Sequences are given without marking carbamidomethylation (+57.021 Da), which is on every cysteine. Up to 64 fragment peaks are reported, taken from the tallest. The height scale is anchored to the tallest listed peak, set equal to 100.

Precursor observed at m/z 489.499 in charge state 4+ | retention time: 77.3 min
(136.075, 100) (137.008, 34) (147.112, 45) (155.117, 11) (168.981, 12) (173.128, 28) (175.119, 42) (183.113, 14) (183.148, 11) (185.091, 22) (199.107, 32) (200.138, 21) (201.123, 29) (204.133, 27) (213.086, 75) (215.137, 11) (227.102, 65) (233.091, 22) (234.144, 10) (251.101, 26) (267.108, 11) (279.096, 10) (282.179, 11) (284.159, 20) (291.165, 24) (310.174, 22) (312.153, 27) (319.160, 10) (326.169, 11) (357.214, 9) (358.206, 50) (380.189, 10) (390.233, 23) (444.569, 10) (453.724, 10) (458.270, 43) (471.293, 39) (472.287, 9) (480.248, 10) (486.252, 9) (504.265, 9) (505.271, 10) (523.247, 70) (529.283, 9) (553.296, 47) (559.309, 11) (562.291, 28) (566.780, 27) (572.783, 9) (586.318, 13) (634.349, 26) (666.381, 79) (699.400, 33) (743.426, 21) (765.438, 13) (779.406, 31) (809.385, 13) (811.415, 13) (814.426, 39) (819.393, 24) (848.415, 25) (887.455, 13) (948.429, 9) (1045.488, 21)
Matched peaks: y9++ 523.247, y1 175.119, y5 562.291, y7 819.393, b3-H2O++ 185.091, y9 1045.488, b5-H2O++ 284.159, b7 811.415, y4 505.271, y8 948.429, y10++ 572.783, b4 486.252
ID: EKEVVPEVPEEQGSKDR (prob. 99%)
PTMs: none | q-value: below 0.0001 | Order not fixed by the main ion series: E1-V4, V5-E7, E11-Q12, S14-D16

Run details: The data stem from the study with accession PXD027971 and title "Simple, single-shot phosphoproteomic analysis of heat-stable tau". Species in the dataset: Macaca mulatta and Rattus norvegicus. Sample details: material: dorsolateral prefrontal cortex; time: 28.6 years of age; age group: aged; extract: heat-stable fraction, total lysate (unenriched). Protease used: trypsin. Data acquired on Q Exactive.